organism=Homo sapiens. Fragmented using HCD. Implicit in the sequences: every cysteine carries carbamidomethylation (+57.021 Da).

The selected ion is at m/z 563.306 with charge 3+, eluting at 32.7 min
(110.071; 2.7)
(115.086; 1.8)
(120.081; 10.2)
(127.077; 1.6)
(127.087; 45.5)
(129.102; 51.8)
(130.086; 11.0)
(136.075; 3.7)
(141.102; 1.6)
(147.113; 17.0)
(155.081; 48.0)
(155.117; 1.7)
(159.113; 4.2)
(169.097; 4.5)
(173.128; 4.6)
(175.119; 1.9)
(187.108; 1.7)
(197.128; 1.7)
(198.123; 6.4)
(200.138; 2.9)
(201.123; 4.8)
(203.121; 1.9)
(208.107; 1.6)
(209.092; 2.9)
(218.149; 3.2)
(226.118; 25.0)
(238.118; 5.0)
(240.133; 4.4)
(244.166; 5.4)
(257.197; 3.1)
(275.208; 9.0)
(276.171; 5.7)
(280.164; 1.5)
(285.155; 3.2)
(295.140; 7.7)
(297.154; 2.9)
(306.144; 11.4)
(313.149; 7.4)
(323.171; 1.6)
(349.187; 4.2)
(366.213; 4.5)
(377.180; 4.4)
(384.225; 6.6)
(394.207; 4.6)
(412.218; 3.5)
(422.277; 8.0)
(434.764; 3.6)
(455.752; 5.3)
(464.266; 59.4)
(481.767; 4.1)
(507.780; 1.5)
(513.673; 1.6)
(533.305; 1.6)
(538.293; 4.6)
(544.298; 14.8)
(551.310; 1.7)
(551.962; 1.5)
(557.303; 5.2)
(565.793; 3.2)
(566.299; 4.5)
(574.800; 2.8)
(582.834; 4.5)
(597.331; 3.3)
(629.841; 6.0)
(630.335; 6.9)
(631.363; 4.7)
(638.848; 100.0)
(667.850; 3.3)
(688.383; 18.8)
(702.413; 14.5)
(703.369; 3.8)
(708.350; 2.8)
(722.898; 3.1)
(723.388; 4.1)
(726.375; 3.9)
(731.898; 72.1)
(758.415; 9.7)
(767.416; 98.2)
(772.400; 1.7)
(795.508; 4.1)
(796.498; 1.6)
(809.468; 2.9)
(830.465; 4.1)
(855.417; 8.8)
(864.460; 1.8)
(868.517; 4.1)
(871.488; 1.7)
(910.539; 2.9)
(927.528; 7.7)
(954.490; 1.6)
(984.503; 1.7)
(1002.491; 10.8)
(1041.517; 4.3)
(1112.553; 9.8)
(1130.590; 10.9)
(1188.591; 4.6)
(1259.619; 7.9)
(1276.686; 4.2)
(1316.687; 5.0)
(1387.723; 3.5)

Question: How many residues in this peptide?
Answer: It contains 15 residues.

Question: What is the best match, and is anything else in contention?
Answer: GPASVPLRTEEEFKK (confidence 99%)

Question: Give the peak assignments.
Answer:
m/z 120.081: immonium F
m/z 127.087: a2+
m/z 129.102: y1-H2O+
m/z 130.086: y1-NH3+
m/z 141.102: internal PA-CO
m/z 147.113: y1+
m/z 155.081: b2+
m/z 159.113: internal SV-CO
m/z 169.097: internal PA
m/z 187.108: internal SV
m/z 197.128: internal VP
m/z 198.123: a3+
m/z 208.107: b3-H2O+
m/z 226.118: b3+
m/z 257.197: y2-H2O+
m/z 275.208: y2+
m/z 276.171: internal FK
m/z 285.155: a4+
m/z 295.140: b4-H2O+
m/z 313.149: b4+
m/z 384.225: a5+
m/z 394.207: b5-H2O+
m/z 412.218: b5+
m/z 422.277: y3+
m/z 533.305: y4-H2O+
m/z 544.298: y14+++
m/z 557.303: precursor-H2O+++
m/z 597.331: internal PLRTE
m/z 629.841: y10-H2O++
m/z 630.335: y10-NH3++
m/z 638.848: y10++
m/z 688.383: y11++
m/z 722.898: y12-H2O++
m/z 723.388: y12-NH3++
m/z 726.375: internal PLRTEE
m/z 731.898: y12++
m/z 758.415: y13-H2O++
m/z 767.416: y13++
m/z 1276.686: y10+